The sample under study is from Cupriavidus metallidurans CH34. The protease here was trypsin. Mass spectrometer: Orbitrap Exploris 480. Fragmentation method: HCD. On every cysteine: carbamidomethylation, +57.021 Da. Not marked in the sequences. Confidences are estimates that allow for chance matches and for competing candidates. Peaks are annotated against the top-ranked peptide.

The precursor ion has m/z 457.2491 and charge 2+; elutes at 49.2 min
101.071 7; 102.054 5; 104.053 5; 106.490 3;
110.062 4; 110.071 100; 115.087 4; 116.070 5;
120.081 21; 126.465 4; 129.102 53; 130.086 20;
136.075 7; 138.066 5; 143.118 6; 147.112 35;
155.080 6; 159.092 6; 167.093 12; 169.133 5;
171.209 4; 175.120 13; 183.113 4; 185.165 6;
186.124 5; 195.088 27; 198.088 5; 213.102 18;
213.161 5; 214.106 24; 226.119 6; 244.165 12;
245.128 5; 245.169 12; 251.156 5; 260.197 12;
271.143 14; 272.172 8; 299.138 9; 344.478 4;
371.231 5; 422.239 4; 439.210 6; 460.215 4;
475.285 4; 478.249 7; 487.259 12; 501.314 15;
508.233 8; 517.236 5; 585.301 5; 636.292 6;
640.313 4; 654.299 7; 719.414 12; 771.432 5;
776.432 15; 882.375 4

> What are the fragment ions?
y1 +K 147.11
y2 +L 260.20
y4 +SQ 475.29
y6 +PF 719.41
y7 +G 776.43
b2 +HG 195.09
b4 +PF 439.21
b6 +SQ 654.30
y1-H2O 129.10
y1-NH3 130.09
y3-NH3 371.23
b5-H2O 508.23
b6-H2O 636.29
a2 167.09
internal GP 155.08
internal PF 245.13
imm Q 101.07
imm H 110.07
imm F 120.08

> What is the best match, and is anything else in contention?
* HGPFSQLK, near certain, 99%

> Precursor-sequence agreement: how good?
Error in ppm: +2.1 (calculated m/z 457.2482).

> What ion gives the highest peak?
The ion observed at m/z 110.071 is imm H. It represents the immonium ion of histidine.

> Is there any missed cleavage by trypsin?
No site was missed.